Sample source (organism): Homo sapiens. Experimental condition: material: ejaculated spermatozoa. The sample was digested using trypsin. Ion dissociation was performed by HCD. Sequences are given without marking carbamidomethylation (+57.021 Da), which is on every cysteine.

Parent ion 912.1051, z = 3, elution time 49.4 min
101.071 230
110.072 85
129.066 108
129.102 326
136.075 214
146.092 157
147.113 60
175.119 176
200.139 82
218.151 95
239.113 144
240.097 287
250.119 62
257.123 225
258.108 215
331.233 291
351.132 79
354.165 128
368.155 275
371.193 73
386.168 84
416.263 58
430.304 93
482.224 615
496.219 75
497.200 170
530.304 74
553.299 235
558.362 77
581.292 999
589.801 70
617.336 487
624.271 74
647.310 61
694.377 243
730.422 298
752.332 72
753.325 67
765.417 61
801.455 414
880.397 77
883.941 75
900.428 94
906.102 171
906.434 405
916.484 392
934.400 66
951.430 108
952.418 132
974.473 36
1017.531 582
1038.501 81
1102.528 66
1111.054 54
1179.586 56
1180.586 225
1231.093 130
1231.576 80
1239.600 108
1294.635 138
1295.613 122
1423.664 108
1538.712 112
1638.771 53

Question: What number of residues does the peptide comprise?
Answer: It contains 23 residues.

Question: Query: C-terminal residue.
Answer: R, arginine.

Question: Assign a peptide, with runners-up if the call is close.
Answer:
* QQQEQQQAKVDENYTDALSNQLR (confidence 0.99)

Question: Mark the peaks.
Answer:
a1	101.071
imm(Y)	136.075
y1	175.119
internal AK	200.139
b2-H2O	239.113
b2-NH3	240.097
b2	257.123
internal QE	258.108
b3-NH3	368.155
internal QQE	386.168
y3	416.263
b4-H2O	496.219
b4-NH3	497.200
y4	530.304
b10-H2O++	589.801
y5	617.336
b5-H2O	624.271
b11-H2O++	647.310
y6	730.422
b6-H2O	752.332
b6-NH3	753.325
y7	801.455
b7-H2O	880.397
precursor-H2O+++	906.102
precursor-NH3+++	906.434
y8	916.484
b8-H2O	951.430
b8-NH3	952.418
y17-NH3++	974.473
y9	1017.531
y18-NH3++	1038.501
y19-NH3++	1102.528
y19++	1111.054
b10-NH3	1179.586
y10	1180.586
y21-NH3++	1231.093
y21++	1239.600
y11	1294.635
y12	1423.664
y13	1538.712

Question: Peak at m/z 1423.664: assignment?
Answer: Assignment for m/z 1423.664: y12, i.e. the last 12 residues (ENYTDALSNQLR), charge 1+.

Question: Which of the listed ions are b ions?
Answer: b2.

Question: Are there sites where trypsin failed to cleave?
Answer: Yes, 1; the enzyme did not cut after K9.